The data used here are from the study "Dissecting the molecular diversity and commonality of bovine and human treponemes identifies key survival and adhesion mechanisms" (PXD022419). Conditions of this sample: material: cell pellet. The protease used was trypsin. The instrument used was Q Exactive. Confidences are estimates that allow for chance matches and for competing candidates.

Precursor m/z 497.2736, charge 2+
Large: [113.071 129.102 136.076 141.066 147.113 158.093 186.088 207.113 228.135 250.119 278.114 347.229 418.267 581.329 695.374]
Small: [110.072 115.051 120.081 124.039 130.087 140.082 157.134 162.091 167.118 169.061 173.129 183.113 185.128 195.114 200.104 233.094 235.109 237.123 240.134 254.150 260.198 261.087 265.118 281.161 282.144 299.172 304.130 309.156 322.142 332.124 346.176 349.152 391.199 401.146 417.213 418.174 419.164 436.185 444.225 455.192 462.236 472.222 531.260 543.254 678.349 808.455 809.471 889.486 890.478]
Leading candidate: NALNYASLK
Certainty: near certain, 99%
Not ruled out: none in contention
Modified residues: none | Elemental formula: C44H72N12O14 | Mass error: +3.6 ppm | Share of listed intensity explained: 72% | Bonds covered: 7 of 8 | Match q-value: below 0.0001 | From protein: Acetyl-CoA C-acetyltransferase (HMPREF9195_01621, A0AA87TEM2) | Neutral mass: 992.533 Da
Matched peaks: y(1)-H2O 129.102, y(1)-NH3 130.087, Y immonium 136.076, y(1) 147.113, internal AL-CO 157.134, a(2) 158.093, b(2)-NH3 169.061, internal AL 185.128, b(2) 186.088, internal YA-CO 207.113, internal LN 228.135, internal YA 235.109, internal NY-CO 250.119, y(2) 260.198, internal NY 278.114, b(3)-H2O 281.161, b(3)-NH3 282.144, b(3) 299.172, internal YAS-H2O 304.130, internal YAS 322.142, y(3) 347.229, internal NYA 349.152, internal LNY 391.199, y(4) 418.267, internal NYAS 436.185, internal ALNY 462.236, y(5) 581.329, y(6)-NH3 678.349, y(6) 695.374, y(7) 808.455